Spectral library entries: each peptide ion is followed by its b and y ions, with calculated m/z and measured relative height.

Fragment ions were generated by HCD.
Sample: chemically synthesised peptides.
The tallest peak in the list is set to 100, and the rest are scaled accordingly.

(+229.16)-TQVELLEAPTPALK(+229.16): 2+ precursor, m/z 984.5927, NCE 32
331.218 = 15 b1
376.276 = 47 y1
459.276 = 30 b2
489.360 = 20 y2
558.345 = 27 b3
560.397 = 2 y3
657.450 = 78 y4
687.387 = 59 b4
758.497 = 7 y5
800.472 = 58 b5
855.550 = 100 y6
913.556 = 52 b6
926.587 = 50 y7
1042.598 = 74 b7
1055.630 = 31 y8
1113.635 = 74 b8
1168.714 = 21 y9
1210.688 = 2 b9
1281.798 = 13 y10
1311.736 = 13 b10
1410.841 = 12 y11
1479.826 = 3 b12
1509.909 = 6 y12
1592.910 = 5 b13
1637.968 = 2 y13

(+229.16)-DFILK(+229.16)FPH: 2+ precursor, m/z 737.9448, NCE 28
156.077 = 79 y1
253.130 = 44 y2
345.197 = 20 b1
400.198 = 12 y3
492.266 = 12 b2
538.349 = 28 b5^2+
605.350 = 27 b3
611.884 = 100 b6^2+
660.410 = 25 b7^2+
718.434 = 19 b4
757.456 = 22 y4
870.540 = 24 y5
983.624 = 10 y6
1075.692 = 30 b5
1130.692 = 19 y7
1222.760 = 40 b6

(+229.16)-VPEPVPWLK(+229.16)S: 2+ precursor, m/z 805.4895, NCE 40
329.239 = 100 b1
426.291 = 3 b2
430.266 = 11 y5^2+
463.308 = 28 y2
555.334 = 16 b3
576.392 = 24 y3
652.387 = 3 b4
751.455 = 9 b5
762.471 = 7 y4
859.524 = 79 y5
958.592 = 2 y6
1034.587 = 1 b7
1055.645 = 13 y7
1184.688 = 1 y8
1281.740 = 10 y9

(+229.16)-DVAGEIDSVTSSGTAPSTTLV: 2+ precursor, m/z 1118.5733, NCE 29
231.170 = 6 y2
444.266 = 5 b2
515.303 = 7 b3
617.350 = 100 y6
688.388 = 11 y7
701.367 = 16 b5
814.451 = 14 b6
929.478 = 24 b7
1016.510 = 12 b8
1115.578 = 36 b9
1216.626 = 21 b10
1303.658 = 9 b11
1390.690 = 9 b12
1548.759 = 23 b14
1619.796 = 53 b15
1803.881 = 7 b17

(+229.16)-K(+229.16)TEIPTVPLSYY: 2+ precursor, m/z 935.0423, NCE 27
182.081 = 1 y1
345.145 = 5 y2
432.177 = 4 y3
564.855 = 19 b6^2+
587.428 = 3 b1
614.389 = 100 b7^2+
642.313 = 69 y5
662.916 = 10 b8^2+
688.476 = 1 b2
719.458 = 38 b9^2+
741.382 = 4 y6
762.974 = 36 b10^2+
817.518 = 10 b3
844.505 = 10 b11^2+
930.602 = 46 b4
939.482 = 11 y8
1052.566 = 1 y9
1128.703 = 15 b6
1227.771 = 89 b7
1437.908 = 6 b9
1524.940 = 3 b10

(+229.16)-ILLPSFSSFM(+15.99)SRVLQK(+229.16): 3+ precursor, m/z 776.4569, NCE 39
343.254 = 83 b1
376.276 = 38 y1
436.798 = 14 y5^2+
456.338 = 100 b2
480.314 = 9 y6^2+
504.334 = 22 y2
569.422 = 92 b3
617.418 = 22 y3
716.487 = 18 y4
753.507 = 10 b5
872.588 = 4 y5
879.974 = 23 y13^2+
900.576 = 5 b6
936.516 = 6 y14^2+
959.620 = 3 y6
987.608 = 4 b7
993.058 = 6 y15^2+
1074.640 = 5 b8

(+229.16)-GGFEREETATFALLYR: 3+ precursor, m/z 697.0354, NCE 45
175.119 = 100 y1
287.192 = 10 b1
338.182 = 17 y2
344.213 = 18 b2
388.716 = 9 b5^2+
451.266 = 12 y3
453.238 = 3 b6^2+
491.282 = 34 b3
517.759 = 7 b7^2+
564.350 = 12 y4
568.283 = 10 b8^2+
603.801 = 16 b9^2+
620.324 = 29 b4
635.388 = 17 y5
654.325 = 40 b10^2+
727.859 = 29 b11^2+
763.378 = 16 b12^2+
782.456 = 17 y6
883.504 = 19 y7
954.541 = 19 y8
1055.588 = 11 y9
1184.631 = 11 y10
1307.643 = 6 b10
1313.674 = 8 y11
1454.711 = 5 b11

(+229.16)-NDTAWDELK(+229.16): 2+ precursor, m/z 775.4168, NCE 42
344.213 = 36 b1
376.276 = 60 y1
459.240 = 100 b2
489.360 = 27 y2
560.288 = 43 b3
618.402 = 29 y3
631.325 = 37 b4
733.429 = 13 y4
817.404 = 7 b5
919.509 = 8 y5
932.431 = 29 b6
990.546 = 4 y6
1061.474 = 9 b7
1091.593 = 4 y7
1174.558 = 2 b8
1206.620 = 1 y8

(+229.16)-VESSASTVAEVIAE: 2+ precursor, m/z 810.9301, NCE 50
148.060 = 22 y1
219.098 = 15 y2
329.239 = 35 b1
458.281 = 38 b2
545.313 = 31 b3
632.345 = 100 b4
703.382 = 69 b5
790.414 = 58 b6
891.462 = 53 b7
990.531 = 7 b8

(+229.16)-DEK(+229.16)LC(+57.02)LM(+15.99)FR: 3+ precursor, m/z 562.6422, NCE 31
175.119 = 75 y1
345.197 = 50 b1
416.252 = 25 b3^2+
472.794 = 50 b4^2+
552.810 = 100 b5^2+
609.352 = 100 b6^2+
671.365 = 25 y8^2+
682.870 = 75 b7^2+
756.404 = 50 b8^2+